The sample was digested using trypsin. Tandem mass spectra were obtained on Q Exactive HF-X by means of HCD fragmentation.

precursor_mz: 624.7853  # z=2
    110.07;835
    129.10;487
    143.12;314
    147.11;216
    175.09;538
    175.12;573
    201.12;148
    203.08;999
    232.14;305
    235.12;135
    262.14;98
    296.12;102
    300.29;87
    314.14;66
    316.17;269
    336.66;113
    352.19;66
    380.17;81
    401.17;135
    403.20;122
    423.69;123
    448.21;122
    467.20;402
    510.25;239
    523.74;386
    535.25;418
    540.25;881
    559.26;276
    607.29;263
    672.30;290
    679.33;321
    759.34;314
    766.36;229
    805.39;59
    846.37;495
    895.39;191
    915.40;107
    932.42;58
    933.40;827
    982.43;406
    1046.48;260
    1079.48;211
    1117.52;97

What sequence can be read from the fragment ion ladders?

In neutral form, the 2+ precursor at m/z 624.7853 has a mass of 1247.556 Da.

y series (read from the C-terminus; start 19.018, water plus a proton):
y1 175.12: +156.10 = R
y2 232.14: +57.02 = G
y4 448.21: +216.07 = perhaps D + T, or E + S (order unknown)
y5 535.25: +87.04 = S
y6 672.30: +137.05 = H
y7 759.34: +87.04 = S
y8 846.37: +87.03 = S
y9 933.40: +87.03 = S
y10 1046.48: +113.08 = L/I
y11 1117.52: +71.04 = A
The whole peptide (MH+) lies 131.04 above the last y ion, matching M

b series, read from the N-terminus, starting from a proton (1.007):
b2 203.08: +202.07 = perhaps A + M, or C + V, or D + S (order unknown)
b3 316.17: +113.09 = L/I
b4 403.20: +87.03 = S

Sequence with mass gaps: MALSSSHS{216.07}GR. L is written for L/I.

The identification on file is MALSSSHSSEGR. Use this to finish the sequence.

216.07 = SE (calculated 216.075)
Its calculated mass is 1247.556 Da, and the precursor gives 1247.556.

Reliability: near certain
Annotation: 203.08 b2 | 110.07 imm(H) | 933.40 y9 | 175.12 y1 | 175.09 a2 | 846.37 y8 | 535.25 y5 | 467.20 y9++ | 523.74 y10++ | 759.34 y7 | 232.14 y2 | 672.30 y6 | 559.26 y11++ | 316.17 b3 | 1046.48 y10 | 201.12 internal LS | 423.69 y8++ | 448.21 y4 | 403.20 b4 | 336.66 y6++ | 915.40 y9-H2O | 1117.52 y11 | 380.17 y7++
Probably co-isolated: AVPSESPSSSSSK (2+, m/z 625.30): 147.11 y1 | 679.33 y7 | 895.39 y9 | 982.43 y10 | 1079.48 y11